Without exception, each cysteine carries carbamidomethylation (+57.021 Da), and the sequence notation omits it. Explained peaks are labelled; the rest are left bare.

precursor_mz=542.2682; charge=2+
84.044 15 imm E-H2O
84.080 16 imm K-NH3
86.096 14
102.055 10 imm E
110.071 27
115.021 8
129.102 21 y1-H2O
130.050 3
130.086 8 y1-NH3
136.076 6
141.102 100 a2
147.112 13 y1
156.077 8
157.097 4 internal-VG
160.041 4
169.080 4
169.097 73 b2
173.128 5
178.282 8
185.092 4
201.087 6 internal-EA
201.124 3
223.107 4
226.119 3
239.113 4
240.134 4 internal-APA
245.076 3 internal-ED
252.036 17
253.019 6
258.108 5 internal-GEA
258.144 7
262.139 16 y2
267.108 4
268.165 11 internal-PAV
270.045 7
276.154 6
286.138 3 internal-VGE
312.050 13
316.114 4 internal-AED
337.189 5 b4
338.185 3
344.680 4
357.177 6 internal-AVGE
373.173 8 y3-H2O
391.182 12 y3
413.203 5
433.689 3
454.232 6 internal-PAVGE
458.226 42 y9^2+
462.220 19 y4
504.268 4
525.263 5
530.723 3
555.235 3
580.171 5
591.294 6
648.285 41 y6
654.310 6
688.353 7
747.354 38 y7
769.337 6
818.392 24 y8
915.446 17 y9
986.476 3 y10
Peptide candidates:
1. PAPAVGEAEDK	firm
PTMs: none; Formula: C46H74N12O18; Mass error: -2.4 ppm; Cleavages seen: 9 of 10; From protein: Y-box-binding protein 3 (YBX3, P16989); Residues: 301-311; Precursor neutral mass: 1082.522 Da; Residues the ladder does not order: G6-E7

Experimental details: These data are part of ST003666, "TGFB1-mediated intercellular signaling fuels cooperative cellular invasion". The sample is from Homo sapiens. Conditioned media from leader and follower cultures; label-free LC-MS/MS proteomics on Orbitrap Fusion Lumos, searched against human UniProtKB/Swiss-Prot. Sample details: material: conditioned medium; strain: leader subpopulation. For digestion, trypsin was used. Fragmentation: HCD; instrument: Thermo Orbitrap Fusion Lumos Tribrid.